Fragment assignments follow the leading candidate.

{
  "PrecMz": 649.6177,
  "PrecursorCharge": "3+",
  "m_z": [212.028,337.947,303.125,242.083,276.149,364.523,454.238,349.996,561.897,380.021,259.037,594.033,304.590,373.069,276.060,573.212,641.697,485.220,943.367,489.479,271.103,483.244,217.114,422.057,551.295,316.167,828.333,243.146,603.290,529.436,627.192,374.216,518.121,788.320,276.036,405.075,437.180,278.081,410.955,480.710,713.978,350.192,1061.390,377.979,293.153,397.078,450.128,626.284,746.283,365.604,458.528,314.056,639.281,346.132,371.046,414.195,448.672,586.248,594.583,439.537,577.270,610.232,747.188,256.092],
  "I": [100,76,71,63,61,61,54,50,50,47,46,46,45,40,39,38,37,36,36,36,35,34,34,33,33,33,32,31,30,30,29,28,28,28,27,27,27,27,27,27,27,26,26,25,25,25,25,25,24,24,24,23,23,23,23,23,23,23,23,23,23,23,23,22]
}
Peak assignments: 828.333 = y6, 943.367 = y7 +D, 573.212 = y9++ +SD, 243.146 = b2 +NK, 454.238 = b4 +PN, 551.295 = b5 +P, 276.149 = b5++
Peptide call: NKPNPPPGSDDC(cam)YC(cam)TPK, 90%
Theoretical neutral mass: 1945.8298 Da
Intensity explained: 13%
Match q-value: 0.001
Source protein: Zinc-responsive transcriptional regulator ZAP1 (ZAP1, P47043)
Organism: Saccharomyces cerevisiae
Order not shown by the fragments: N1-K2, P3-N4, P6-G8, S9-D10, C12-K17

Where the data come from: Source organism: Saccharomyces cerevisiae. Digestion of the proteins employed trypsin. The spectra were recorded on impact II. The software merged each recognised isotope cluster into one peak at charge 1.